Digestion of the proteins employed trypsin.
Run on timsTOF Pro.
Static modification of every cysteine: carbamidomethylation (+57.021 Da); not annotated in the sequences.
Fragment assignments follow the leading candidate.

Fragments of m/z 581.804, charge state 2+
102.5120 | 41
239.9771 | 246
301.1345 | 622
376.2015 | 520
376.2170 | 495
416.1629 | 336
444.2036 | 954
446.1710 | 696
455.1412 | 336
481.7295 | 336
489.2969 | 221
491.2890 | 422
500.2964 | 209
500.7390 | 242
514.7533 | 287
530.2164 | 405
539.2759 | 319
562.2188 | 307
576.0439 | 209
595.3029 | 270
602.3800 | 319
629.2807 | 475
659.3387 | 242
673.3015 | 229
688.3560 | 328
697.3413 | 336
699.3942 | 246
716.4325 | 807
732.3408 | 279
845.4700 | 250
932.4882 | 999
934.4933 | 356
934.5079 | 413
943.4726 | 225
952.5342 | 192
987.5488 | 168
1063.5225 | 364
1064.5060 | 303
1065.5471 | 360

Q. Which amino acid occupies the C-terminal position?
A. K = lysine.

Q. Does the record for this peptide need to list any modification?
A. No, there is none to report.

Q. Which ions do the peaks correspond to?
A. 376.2170 (y4); 489.2969 (y5 +L); 602.3800 (y6 +I); 716.4325 (y7 +N); 845.4700 (y8 +E); 932.4882 (y9 +S); 1063.5225 (y10 +M); 699.3942 (y7-NH3); 444.2036 (int. SENI)

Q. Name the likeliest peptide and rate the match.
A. VMSENILTGAK, 0.99

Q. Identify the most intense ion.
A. m/z 932.4882 is y9: the last 9 residues (SENILTGAK), charge 1+.

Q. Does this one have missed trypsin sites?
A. None present.

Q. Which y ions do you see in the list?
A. y4, y5, y6, y7, y8, y9 and y10.

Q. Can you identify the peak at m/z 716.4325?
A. m/z: 716.4325 | Ion: y7 | Description: the last 7 residues (NILTGAK), charge 1+